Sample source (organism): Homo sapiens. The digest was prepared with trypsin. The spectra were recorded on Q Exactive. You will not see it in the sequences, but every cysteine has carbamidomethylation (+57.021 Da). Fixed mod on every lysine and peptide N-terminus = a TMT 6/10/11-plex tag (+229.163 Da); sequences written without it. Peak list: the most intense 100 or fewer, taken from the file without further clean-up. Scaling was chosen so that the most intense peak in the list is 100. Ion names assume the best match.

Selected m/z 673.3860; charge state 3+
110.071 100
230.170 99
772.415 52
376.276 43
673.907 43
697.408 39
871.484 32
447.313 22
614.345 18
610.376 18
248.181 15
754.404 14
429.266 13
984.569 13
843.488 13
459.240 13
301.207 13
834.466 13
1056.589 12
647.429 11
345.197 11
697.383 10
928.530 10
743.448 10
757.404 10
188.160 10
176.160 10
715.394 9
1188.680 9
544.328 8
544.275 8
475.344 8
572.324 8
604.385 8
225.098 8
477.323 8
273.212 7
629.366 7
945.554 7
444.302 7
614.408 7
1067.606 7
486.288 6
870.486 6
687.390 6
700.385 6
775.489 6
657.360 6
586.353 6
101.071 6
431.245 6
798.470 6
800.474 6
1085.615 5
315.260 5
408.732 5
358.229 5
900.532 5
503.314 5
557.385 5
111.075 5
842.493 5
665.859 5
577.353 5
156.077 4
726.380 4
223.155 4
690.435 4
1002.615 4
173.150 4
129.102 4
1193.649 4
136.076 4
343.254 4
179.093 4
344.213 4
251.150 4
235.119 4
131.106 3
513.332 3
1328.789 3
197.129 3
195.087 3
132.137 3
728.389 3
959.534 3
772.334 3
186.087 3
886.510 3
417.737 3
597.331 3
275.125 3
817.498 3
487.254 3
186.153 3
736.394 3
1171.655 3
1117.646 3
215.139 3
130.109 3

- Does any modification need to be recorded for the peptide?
  No, none to report.

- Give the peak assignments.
  376.276  y1 +K
447.313  y2 +A
610.376  y3 +Y
697.408  y4 +S
834.466  y5 +H
417.737  y5^2
301.207  b1 +A
429.266  b2 +Q
486.288  b3 +G
614.345  b4 +Q
715.394  b5 +T
772.415  b6 +G
871.484  b7 +V
984.569  b8 +L
1085.615  b9 +T
408.732  y5-H2O^2
697.383  b5-H2O
754.404  b6-H2O
1067.606  b9-H2O
273.212  a1
586.353  a4
843.488  a7
186.087  internal-QG
197.129  internal-LT-H2O
215.139  internal-LT
225.098  internal-HS
101.071  immonium Q
110.071  immonium H
136.076  immonium Y
230.170  whole tag
111.075  immonium H iso1

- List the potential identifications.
  * AQGQTGVLTVHSYAK (very strong)